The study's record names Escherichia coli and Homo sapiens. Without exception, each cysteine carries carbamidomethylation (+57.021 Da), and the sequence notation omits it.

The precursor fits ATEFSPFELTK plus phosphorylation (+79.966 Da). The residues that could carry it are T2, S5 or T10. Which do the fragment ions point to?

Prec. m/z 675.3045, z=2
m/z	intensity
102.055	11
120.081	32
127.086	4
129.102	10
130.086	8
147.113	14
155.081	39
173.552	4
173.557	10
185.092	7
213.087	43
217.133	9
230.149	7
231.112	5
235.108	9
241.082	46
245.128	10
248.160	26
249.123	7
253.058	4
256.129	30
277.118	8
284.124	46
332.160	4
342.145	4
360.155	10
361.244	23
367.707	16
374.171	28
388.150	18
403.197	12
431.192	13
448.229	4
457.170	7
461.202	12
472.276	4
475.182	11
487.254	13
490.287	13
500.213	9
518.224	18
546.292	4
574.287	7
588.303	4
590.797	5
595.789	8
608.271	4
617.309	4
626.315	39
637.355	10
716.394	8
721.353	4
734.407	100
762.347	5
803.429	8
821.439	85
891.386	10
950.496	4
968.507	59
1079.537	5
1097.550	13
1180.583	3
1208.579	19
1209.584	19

T2 is the modified position, so the peptide reads AT(+79.97)EFSPFELTK. Placement on T2 fits y7 at 821.439, y8 at 968.507 and y9 at 1097.550; placement on S5 does not. There is a fit between y6 at 734.407, y7 at 821.439 and y8 at 968.507 and T2, and none between y6 at 734.407, y7 at 821.439 and y8 at 968.507 and T10.

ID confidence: almost certain
Ions assigned: 147.11 (y1); 248.16 (y2); 361.24 (y3); 490.29 (y4); 637.36 (y5); 734.41 (y6); 367.71 (y6²⁺); 821.44 (y7); 968.51 (y8); 1097.55 (y9); 253.06 (b2); 129.10 (y1-H2O); 130.09 (y1-NH3); 230.15 (y2-H2O); 472.28 (y4-H2O); 716.39 (y6-H2O); 803.43 (y7-H2O); 950.50 (y8-H2O); 1079.54 (y9-H2O); 1180.58 (y10-H3PO4); 590.80 (y10-H3PO4²⁺); 155.08 (b2-H3PO4); 284.12 (b3-H3PO4); 431.19 (b4-H3PO4); 518.22 (b5-H3PO4); 762.35 (b7-H3PO4); 891.39 (b8-H3PO4); 626.32 (precursor-H3PO4²⁺); 185.09 (internal SP); 217.13 (internal PF-CO); 235.11 (internal FS); 245.13 (internal PF); 249.12 (internal EF-CO); 277.12 (internal EF); 332.16 (internal FSP); 374.17 (internal PFE); 461.20 (internal EFSP); 487.25 (internal PFEL); 588.30 (internal PFELT); 102.06 (imm. E); 120.08 (imm. F)